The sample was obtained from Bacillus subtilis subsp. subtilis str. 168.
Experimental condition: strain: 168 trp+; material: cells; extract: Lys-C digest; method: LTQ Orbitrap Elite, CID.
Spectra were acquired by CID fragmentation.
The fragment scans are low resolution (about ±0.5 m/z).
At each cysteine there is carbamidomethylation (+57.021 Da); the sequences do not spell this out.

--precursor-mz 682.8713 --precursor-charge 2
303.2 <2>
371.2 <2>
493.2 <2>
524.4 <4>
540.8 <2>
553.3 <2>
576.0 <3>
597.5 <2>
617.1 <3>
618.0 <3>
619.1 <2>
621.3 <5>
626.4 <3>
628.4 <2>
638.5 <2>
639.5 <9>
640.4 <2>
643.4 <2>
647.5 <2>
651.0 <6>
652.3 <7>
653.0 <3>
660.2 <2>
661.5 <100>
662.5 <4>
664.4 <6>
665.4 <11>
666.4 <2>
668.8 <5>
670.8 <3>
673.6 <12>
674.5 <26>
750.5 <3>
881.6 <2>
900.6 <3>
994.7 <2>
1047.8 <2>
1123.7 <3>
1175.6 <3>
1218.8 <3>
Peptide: IQELMERFK[+43.0058]K
Assignment confidence: 80%
Alternatives: IQELMERFKK[+43.0058], 5%
Too few site-determining ions to place the modification firmly.
Protein: Succinate dehydrogenase flavoprotein subunit (sdhA, P08065)
Peak annotations, taking the likeliest candidate: 371.2 is b3, 524.4 is b8^2+, 597.5 is b5-H2O, 626.4 is y9^2+, 673.6 is parent-H2O^2+, 750.5 is y5, 881.6 is y6, 900.6 is b7, 994.7 is y7, 1123.7 is y8, 1218.8 is b9